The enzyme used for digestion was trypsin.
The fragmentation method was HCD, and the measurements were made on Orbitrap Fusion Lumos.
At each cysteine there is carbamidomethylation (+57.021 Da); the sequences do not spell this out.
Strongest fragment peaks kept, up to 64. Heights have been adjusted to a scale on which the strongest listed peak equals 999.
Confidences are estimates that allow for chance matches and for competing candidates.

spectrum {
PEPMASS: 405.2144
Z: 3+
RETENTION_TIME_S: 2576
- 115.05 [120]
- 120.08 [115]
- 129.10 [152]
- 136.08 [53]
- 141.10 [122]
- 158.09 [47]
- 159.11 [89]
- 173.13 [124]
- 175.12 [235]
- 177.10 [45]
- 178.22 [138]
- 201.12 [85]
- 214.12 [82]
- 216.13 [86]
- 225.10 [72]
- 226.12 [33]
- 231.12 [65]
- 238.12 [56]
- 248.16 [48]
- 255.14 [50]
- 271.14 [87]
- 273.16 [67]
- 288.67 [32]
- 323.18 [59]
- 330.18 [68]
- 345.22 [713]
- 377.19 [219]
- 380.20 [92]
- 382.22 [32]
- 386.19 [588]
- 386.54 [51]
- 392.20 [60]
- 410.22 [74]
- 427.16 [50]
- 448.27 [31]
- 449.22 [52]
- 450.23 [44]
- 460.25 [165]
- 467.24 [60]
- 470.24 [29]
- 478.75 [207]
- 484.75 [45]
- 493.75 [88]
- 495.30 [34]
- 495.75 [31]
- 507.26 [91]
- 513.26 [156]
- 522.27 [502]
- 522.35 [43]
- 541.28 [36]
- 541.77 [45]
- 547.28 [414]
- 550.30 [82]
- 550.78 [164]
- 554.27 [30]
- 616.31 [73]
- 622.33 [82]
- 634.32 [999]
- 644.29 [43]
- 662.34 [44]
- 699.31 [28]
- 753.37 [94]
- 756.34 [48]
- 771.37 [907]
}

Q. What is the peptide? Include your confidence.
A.
  LSK(gg)HSSDGLR (99%)

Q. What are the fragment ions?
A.
158.09,y1-NH3
173.13,a2
175.12,y1
201.12,b2
225.10,internal-HS
330.18,internal-SK(gg)
345.22,y3
377.19,y7-H2O 2+
380.20,internal-K(gg)H
386.19,y7 2+
427.16,internal-HSSD
449.22,internal-SK(gg)H-H2O
460.25,y4
467.24,internal-SK(gg)H
507.26,y8 2+
541.77,y9-H2O 2+
547.28,y5
550.78,y9 2+
554.27,internal-SK(gg)HS
616.31,y6-H2O
634.32,y6
753.37,y7-H2O
771.37,y7